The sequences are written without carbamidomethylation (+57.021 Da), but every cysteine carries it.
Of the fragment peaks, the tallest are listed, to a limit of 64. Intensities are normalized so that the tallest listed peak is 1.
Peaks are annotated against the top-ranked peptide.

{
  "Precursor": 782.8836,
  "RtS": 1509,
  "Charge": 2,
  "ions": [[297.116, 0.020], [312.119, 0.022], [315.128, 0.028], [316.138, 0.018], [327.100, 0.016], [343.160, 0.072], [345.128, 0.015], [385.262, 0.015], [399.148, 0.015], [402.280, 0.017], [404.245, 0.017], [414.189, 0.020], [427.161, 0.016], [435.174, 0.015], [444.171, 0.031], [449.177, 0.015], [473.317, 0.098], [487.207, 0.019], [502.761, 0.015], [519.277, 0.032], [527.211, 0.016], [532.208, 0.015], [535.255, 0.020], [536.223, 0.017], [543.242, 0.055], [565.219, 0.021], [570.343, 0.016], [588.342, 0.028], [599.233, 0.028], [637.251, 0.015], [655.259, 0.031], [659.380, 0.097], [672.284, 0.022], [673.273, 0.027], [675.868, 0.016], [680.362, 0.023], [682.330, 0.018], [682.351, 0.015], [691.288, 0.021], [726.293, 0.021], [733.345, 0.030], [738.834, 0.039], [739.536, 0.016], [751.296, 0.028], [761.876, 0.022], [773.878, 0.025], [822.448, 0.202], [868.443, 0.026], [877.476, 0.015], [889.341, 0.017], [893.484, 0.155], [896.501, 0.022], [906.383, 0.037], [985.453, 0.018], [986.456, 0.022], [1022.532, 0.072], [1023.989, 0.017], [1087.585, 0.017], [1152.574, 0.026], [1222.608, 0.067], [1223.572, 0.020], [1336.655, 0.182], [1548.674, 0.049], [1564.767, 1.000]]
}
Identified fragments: y3 +VKR = 402.280 | y4 +A = 473.317 | y5 +D = 588.342 | y6 +A = 659.380 | y7 +Y = 822.448 | y8 +A = 893.484 | y9 +Q[Deamidated] = 1022.532 | y11 +AE = 1222.608 | y12 +N = 1336.655 | y13 2+ +E = 733.345 | b3 +VEN = 343.160 | b5 +AE = 543.242 | b6 +Q[Deamidated] = 672.284 | b8 +AY = 906.383 | y3-NH3 = 385.262 | y5-H2O = 570.343 | y9-H2O 2+ = 502.761 | b6-NH3 = 655.259 | b7-NH3 = 726.293 | b8-NH3 = 889.341 | p-H2O 2+ = 773.878 | p = 1564.767 | internal ENA = 315.128 | internal ENAE = 444.171
Assignment: VENAEQ[Deamidated]AYADAVKR (99%)
Formula: C66H105N19O25
Precursor error: -0.2 ppm
Share of listed intensity explained: 74%
Backbone bonds with an ion: 10 of 13
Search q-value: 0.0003
Source protein: 4-hydroxyphenylpyruvate dioxygenase (CCNA_02616, A0A0H3CB33)
Protein positions: 86-99
Stretches of unproven order: A4-E5, V12-R14

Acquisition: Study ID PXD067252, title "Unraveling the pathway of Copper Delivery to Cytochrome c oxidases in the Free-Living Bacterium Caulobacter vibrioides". This sample is of Caulobacter vibrioides NA1000 origin. The sample: strain: NA1000; material: whole cells. Proteolysis was carried out with trypsin. The spectra were recorded on timsTOF Pro.